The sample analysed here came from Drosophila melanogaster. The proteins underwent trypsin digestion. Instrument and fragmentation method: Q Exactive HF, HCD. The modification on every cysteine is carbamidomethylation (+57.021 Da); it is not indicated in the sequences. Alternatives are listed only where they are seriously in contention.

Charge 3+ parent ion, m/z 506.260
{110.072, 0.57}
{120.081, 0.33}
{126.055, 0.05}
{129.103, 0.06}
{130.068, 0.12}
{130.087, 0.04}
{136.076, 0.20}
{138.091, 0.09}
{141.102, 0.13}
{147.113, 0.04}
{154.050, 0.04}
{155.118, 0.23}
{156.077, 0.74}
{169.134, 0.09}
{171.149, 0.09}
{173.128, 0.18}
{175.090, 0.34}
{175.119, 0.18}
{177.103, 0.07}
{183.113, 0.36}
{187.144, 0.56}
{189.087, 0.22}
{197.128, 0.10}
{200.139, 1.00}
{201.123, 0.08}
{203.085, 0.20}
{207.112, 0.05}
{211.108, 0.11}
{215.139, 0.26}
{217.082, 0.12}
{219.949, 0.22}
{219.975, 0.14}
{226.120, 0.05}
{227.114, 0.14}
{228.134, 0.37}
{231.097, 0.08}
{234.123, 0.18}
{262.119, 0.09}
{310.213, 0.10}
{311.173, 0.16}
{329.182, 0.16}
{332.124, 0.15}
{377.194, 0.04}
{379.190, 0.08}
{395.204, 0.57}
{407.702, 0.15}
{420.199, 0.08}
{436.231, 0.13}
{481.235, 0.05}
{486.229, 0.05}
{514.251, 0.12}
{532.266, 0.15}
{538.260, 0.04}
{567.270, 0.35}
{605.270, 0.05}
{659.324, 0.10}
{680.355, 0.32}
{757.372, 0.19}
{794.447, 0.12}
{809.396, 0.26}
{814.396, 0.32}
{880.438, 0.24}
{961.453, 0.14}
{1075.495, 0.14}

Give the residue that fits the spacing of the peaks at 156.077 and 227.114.
The difference is 71.037, which corresponds to alanine (A), residue mass 71.037.

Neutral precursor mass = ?
Mass (neutral) 1515.758 Da, computed as (m/z − 1.00728) × 3.

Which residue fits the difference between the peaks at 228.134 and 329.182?
That is a gap of 101.048, so it matches threonine (T) (residue mass 101.048).

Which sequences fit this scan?
NLTLNFGPQHPAAH, high, 99%

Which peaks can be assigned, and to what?
110.072 (imm(H)), 120.081 (imm(F)), 156.077 (y1), 187.144 (int(LT-CO)), 197.128 (int(LT-H2O)), 200.139 (a2), 211.108 (b2-NH3), 215.139 (int(LT)), 226.120 (int(PQ)), 227.114 (y2), 228.134 (b2), 234.123 (int(NF-CO)), 262.119 (int(NF)), 311.173 (b3-H2O), 329.182 (b3), 377.194 (y4-H2O), 379.190 (y7^2), 395.204 (y4), 407.702 (y8^2), 420.199 (int(GPQH)), 481.235 (y9^2), 532.266 (y5), 538.260 (y10^2), 757.372 (y7), 814.396 (y8)